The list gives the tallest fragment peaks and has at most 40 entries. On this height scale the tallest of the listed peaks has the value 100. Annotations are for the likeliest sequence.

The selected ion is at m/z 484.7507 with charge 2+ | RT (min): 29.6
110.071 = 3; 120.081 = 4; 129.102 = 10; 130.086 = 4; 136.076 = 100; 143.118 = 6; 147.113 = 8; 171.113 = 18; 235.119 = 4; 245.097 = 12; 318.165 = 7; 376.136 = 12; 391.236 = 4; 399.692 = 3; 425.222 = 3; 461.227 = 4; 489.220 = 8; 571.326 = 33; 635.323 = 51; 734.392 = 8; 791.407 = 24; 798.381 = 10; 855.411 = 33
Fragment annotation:
- y1 +K, 147.11
- y3 +MI, 391.24
- y5 +PM(ox), 635.32
- y5 2+, 318.17
- y6 +Y, 798.38
- y6 2+, 399.69
- y7 +G, 855.41
- b2 +IG, 171.11
- y1-H2O, 129.10
- y1-NH3, 130.09
- y5-CH4SO, 571.33
- y6-CH4SO, 734.39
- y7-CH4SO, 791.41
- a2, 143.12
- int PM(ox), 245.10
- int PM(ox)M, 376.14
- int PM(ox)MI, 489.22
- imm Y, 136.08
Top hit: IGYPM(ox)MIK - probable, 95%
Modified residues: oxidation on M5
Formula: C44H73N9O11S2
Calculated mass: 967.4871 Da
Matched intensity: 95%
Cleavages seen: 5 of 7
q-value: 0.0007
Precursor neutral mass: 967.487 Da
Residues whose order the peaks leave open: P4-M5, M6-I7

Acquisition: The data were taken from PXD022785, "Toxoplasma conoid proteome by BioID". Sample source (organism): Toxoplasma gondii RH. About 2 billion tachyzoites given 150 µM biotin for 24 h, lysed in RIPA, streptavidin magnetic bead enrichment, on-bead trypsin digestion, C18 desalting; nano-UPLC C18 30-min gradient, Q Exactive DDA top-20 HCD, positive mode. Experimental condition: strain: RH Δku80 TATi; material: tachyzoites; treatment: biotin; dose: 150 µM; time: 24 h; medium: ED1 medium in human foreskin fibroblasts; extract: streptavidin pulldown. The proteins had been digested by trypsin. The instrument was Q Exactive.